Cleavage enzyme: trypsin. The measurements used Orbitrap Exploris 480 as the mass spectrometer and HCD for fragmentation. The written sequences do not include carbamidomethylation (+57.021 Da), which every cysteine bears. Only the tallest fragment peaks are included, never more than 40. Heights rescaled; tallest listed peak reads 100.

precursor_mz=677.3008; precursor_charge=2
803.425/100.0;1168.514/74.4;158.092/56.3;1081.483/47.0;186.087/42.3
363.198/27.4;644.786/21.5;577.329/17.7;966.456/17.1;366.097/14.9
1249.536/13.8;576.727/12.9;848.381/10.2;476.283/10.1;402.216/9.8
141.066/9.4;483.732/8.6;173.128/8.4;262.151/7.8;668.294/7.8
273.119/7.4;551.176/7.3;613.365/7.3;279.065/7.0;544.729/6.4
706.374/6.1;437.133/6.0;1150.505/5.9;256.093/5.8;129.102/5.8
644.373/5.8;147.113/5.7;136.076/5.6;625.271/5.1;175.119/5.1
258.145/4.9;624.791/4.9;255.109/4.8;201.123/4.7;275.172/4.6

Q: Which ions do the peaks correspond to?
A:
175.119 → y1
262.151 → y2
363.198 → y3
476.283 → y4
577.329 → y5
706.374 → y6
803.425 → y7
402.216 → y7(2+)
966.456 → y8
483.732 → y8(2+)
1081.483 → y9
1168.514 → y10
186.087 → b2
273.119 → b3
551.176 → b5
1150.505 → y10-H2O
255.109 → b3-H2O
256.093 → b3-NH3
158.092 → a2
668.294 → prec-H2O(2+)
279.065 → int(DM[+31.9898])
366.097 → int(SDM[+31.9898])
437.133 → int(ASDM[+31.9898])

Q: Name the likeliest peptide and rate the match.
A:
- NASDM[+31.9898]PETITSR: strong, 90%

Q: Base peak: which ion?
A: The ion y7 accounts for m/z 803.425: the last 7 residues (PETITSR), charge 1+.

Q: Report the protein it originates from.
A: Signal peptide peptidase (HM13, Q8TCT9), residues 62 to 73.